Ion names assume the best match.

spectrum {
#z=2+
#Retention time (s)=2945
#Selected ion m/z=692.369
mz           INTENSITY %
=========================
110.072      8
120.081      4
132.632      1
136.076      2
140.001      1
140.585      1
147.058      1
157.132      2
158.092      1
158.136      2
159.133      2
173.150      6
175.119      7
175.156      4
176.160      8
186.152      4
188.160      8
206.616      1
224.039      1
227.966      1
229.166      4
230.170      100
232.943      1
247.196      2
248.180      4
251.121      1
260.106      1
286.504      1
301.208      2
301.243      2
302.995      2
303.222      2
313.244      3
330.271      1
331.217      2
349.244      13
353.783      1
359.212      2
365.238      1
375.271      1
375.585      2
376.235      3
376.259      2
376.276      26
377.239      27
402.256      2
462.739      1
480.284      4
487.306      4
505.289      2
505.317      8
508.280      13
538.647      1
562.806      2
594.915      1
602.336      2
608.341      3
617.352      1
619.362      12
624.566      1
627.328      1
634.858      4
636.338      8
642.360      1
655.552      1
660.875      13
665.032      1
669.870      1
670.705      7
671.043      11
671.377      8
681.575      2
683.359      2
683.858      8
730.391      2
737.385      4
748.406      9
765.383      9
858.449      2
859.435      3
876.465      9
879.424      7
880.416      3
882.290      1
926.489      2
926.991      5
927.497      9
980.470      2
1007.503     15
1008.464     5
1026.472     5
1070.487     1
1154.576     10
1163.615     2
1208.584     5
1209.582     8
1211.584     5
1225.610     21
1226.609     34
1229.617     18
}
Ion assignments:
  376.276 y1
  505.317 y2
  619.362 y3
  748.406 y4
  876.465 y5
  1007.503 y6
  377.239 b1
  508.280 b2
  636.338 b3
  765.383 b4
  879.424 b5
  1008.464 b6
  487.306 y2-H2O
  602.336 y3-NH3
  730.391 y4-H2O
  858.449 y5-H2O
  859.435 y5-NH3
  349.244 a1
  480.284 a2
  608.341 a3
  737.385 a4
  980.470 a6
  683.858 parent-NH3^2+
  120.081 Imm-F
  230.170 cleaved tag
  880.416 b5 isotope
Top candidate: [TMT6plex]-FMQENEK[TMT6plex] (99%)
Modified residues: a TMT 6/10/11-plex tag on the N-terminus and a TMT 6/10/11-plex tag on K7
Formula: C55[13C]8H100N12[15N]2O18S
Matched intensity: 50%
Cleavages seen: 6 of 6

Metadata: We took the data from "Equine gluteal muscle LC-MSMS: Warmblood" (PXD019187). Species of origin: Equus caballus. Recorded for this sample: strain: Warmblood; material: gluteus medius muscle; mixed groups: myofibrillar myopathy and control horses in one TMT10 set; extract: RIPA buffer protein extract, tryptic peptides. The digestion used trypsin. Which instrument? Q Exactive HF.